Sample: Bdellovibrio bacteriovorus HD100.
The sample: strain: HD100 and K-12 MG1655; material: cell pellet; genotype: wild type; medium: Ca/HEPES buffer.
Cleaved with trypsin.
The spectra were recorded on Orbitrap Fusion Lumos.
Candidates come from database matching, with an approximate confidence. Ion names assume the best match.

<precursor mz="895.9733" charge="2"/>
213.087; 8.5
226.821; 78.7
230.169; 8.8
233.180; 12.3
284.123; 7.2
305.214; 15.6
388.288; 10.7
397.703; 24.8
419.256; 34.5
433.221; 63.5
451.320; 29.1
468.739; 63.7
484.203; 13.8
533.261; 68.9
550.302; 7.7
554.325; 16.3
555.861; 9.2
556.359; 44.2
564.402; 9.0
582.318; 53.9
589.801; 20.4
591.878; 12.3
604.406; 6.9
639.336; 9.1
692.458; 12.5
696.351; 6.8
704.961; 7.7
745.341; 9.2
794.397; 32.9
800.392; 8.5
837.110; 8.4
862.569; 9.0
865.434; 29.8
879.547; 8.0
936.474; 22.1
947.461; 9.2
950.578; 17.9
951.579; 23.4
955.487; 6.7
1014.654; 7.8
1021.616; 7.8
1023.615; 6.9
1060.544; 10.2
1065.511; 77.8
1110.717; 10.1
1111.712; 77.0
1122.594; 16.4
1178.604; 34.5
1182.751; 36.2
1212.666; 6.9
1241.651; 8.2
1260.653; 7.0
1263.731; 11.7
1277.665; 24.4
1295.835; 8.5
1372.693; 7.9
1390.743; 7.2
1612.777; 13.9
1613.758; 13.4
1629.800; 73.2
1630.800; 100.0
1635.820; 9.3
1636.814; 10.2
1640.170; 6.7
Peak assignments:
1241.65  y(10)
1372.69  y(11) +M
419.26  b(1) +[+304.2071]-N
550.30  b(2) +M
800.39  b(4) +SY
947.46  b(5) +F
1060.54  b(6) +L
1260.65  b(8) +IS
305.21  cleaved tag
Candidate: [+304.2071]-NMSYFLISELNR (confidence 60%); else [+304.2071]-NMSYFLLSELNR (confidence 30%)
I/L variants: identical fragment masses.
Precursor neutral mass: 1789.932 Da
Looks chimeric with: [+304.2071]-NYPDAAELVLLAPMK[+304.2071]K[+304.2071], charge 3, m/z 895.86; its peaks: y(1) 451.32, b(2) 582.32, b(4) 794.40, b(5) 865.43, b(6) 936.47, b(7) 1065.51, y(4) 1111.71, b(8) 1178.60, y(5) 1182.75, b(9) 1277.67, y(6) 1295.84, b(10) 1390.74